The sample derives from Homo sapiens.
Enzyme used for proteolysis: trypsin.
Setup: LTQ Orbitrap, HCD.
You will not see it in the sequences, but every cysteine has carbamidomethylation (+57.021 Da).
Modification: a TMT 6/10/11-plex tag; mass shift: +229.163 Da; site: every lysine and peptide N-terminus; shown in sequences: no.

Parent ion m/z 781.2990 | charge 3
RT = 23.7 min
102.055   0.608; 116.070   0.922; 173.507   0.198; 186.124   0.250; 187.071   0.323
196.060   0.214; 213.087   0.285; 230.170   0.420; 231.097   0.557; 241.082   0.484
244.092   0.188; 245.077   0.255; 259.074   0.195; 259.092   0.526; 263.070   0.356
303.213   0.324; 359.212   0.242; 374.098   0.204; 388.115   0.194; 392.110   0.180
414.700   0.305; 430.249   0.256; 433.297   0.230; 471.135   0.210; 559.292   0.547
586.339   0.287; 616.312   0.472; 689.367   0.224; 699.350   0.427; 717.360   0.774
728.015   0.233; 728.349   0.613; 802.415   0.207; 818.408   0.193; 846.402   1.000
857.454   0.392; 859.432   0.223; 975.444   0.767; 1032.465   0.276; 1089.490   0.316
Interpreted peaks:
102.06 immonium E
116.07 y1+
187.07 internal-EG
213.09 y2-H2O+
230.17 whole tag
231.10 y2+
241.08 internal-EE-H2O
244.09 internal-EGG
245.08 internal-ED
259.09 internal-EE
263.07 internal-M[Oxidation]D
359.21 b1+
392.11 internal-EM[Oxidation]D
430.25 b2+
559.29 b3+
616.31 b4+
689.37 a5+
699.35 b5-H2O+
717.36 b5+
818.41 a6+
846.40 b6+
975.44 b7+
1032.47 b8+
1089.49 b9+
Ranked matches:
#1 EAEGTEEGGEEEDDEEM[Oxidation]DP	very high
Elemental formula: C88[13C]4H137N20[15N]O48S
Explained intensity: 71%
Bonds covered: 11 of 18
Organism: Homo sapiens
Observed mass: 2340.875 Da
Specificity: one end was not made by the enzyme
Residues the ladder does not order: E10-M17